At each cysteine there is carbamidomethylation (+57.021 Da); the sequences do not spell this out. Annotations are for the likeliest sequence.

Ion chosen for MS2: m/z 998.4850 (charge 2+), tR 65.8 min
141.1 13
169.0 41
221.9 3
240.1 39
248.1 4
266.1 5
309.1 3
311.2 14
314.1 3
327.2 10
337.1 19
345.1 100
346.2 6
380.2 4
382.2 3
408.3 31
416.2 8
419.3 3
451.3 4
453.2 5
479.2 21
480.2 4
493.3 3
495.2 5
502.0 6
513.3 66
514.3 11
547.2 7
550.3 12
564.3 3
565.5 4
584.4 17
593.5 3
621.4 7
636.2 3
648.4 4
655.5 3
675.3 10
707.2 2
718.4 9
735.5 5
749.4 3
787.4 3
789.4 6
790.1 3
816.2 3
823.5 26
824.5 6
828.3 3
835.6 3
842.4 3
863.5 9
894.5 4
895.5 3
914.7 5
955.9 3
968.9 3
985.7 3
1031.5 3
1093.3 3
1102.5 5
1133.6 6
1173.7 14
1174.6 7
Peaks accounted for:
* 345.1 = y4
* 513.3 = y6
* 823.5 = y10
* 584.4 = y7
* 1173.7 = b12
* 514.3 = y6 iso1
* 327.2 = y4-H2O
* 718.4 = b7-NH3
* 863.5 = b8
* 416.2 = y5
* 1174.6 = b12 iso1
* 1133.6 = y14
* 824.5 = y10 iso1
* 735.5 = b7
* 495.2 = y6-H2O
* 1102.5 = b11
* 894.5 = y11
* 248.1 = y3
* 1031.5 = b10
* 655.5 = y8
* 895.5 = y11 iso1
Top hit: GMPSFSQQPAAAPAAAPAPAAS (confidence 0.99)
Molecular formula: C87H134N24O28S
Calculated mass: 1994.9520 Da
Precursor mass error: +1.7 ppm
Cleavages seen: 11 of 21
Protein match: Small ribosomal subunit protein bS21 (rpsU, A0A2N9ALY4)
Protein positions: 87-108
Neutral mass: 1994.955 Da
Termini: one end was not made by the enzyme

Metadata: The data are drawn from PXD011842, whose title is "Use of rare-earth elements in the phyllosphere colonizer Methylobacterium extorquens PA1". The sample was obtained from Methylorubrum extorquens PA1. Sample conditions: strain: PA1; material: bacterial cells. Digestion of the proteins employed trypsin. Fragment spectra were generated by HCD and measured on Orbitrap Fusion. Fragment m/z values are accurate only to about 0.5.